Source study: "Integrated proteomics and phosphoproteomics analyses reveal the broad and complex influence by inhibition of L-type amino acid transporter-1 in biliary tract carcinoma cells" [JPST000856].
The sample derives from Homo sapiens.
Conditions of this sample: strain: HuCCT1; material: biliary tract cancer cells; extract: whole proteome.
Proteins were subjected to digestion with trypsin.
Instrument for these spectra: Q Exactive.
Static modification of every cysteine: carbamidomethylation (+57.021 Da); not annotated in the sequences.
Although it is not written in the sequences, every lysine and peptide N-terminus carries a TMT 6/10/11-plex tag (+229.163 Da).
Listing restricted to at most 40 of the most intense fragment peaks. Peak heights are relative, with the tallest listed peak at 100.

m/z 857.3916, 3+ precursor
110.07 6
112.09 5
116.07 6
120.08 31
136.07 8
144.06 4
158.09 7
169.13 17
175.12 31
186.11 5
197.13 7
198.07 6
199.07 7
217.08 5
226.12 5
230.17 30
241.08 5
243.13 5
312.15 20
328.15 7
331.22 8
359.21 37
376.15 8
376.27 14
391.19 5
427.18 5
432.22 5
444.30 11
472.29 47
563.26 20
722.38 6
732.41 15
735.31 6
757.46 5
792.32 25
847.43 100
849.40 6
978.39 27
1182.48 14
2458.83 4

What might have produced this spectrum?
ELPYDPVDTEGFGEGGDMQER
Estimated probability: 99%

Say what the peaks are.
847.43 b5, 472.29 b2, 359.21 b1, 120.08 immonium F, 175.12 y1, 230.17 tag ion, 978.39 y9, 792.32 y7, 563.26 y4, 312.15 internal DPV, 169.13 internal PV-CO, 732.41 b4, 1182.48 y11, 444.30 a2, 376.15 internal PYD, 136.07 immonium Y, 331.22 a1, 158.09 y1-NH3, 197.13 internal PV, 199.07 internal DT-H2O, 735.31 y6, 427.18 internal DPVD, 112.09 immonium R-NH3, 432.22 y3, 217.08 internal DT

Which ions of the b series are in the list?
b1, b2, b4 and b5.

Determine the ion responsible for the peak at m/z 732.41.
The peak at m/z 732.41 is the ion b4, which here means the first 4 residues (ELPY), charge 1+.

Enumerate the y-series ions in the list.
y1, y3, y4, y6, y7, y9 and y11.